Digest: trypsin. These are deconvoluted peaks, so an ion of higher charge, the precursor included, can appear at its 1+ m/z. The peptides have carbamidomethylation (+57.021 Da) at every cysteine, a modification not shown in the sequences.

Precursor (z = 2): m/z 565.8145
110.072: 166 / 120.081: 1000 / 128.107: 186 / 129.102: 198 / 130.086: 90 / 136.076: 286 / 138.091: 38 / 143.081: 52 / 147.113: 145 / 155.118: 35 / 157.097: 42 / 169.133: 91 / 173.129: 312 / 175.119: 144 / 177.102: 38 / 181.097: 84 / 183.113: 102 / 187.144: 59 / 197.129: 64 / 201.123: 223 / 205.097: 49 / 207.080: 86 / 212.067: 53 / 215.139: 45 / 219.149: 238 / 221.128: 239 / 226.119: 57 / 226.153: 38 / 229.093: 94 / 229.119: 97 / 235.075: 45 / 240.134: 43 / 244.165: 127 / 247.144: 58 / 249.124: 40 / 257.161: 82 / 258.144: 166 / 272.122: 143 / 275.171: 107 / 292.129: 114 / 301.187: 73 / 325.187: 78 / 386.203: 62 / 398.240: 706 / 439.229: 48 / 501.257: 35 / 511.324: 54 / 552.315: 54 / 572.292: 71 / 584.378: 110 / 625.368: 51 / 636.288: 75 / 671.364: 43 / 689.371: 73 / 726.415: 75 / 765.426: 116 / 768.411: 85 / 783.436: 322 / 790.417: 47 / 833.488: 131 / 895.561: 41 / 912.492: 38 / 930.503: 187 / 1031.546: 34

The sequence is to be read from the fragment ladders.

Given a precursor m/z of 565.8145 and a charge of 2+, the neutral mass equals 1129.614 Da.

In the y series, reading runs from the C-terminus and begins at water plus a proton (19.018):
y1 147.113: +128.095 = K
y2 244.165: +97.052 = P
y3 301.187: +57.022 = G
y4 398.240: +97.053 = P
y5 511.324: +113.084 = L/I
y6 625.368: +114.044 = N
y7 726.415: +101.047 = T
y8 783.436: +57.021 = G
y9 930.503: +147.067 = F
y10 1031.546: +101.043 = T
Final y -> MH+: 99.08 = V

The sequence assigned to this spectrum is VTFGTNLPGPK, and its computed mass is 1129.613 Da. Caveat: nothing in these steps tells L from I.

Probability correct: 0.99
Labelled peaks: 120.081 [Imm-F] | 129.102 [y1-H2O] | 130.086 [y1-NH3] | 147.113 [y1] | 173.129 [a2] | 177.102 [internal FG-CO] | 183.113 [b2-H2O] | 201.123 [b2] | 205.097 [internal FG] | 221.128 [internal TF-CO] | 226.153 [y2-H2O] | 244.165 [y2] | 249.124 [internal TF] | 301.187 [y3] | 325.187 [internal NLP] | 386.203 [internal GTNL] | 398.240 [y4] | 511.324 [y5] | 625.368 [y6] | 726.415 [y7] | 765.426 [y8-H2O] | 783.436 [y8] | 912.492 [y9-H2O] | 930.503 [y9] | 1031.546 [y10]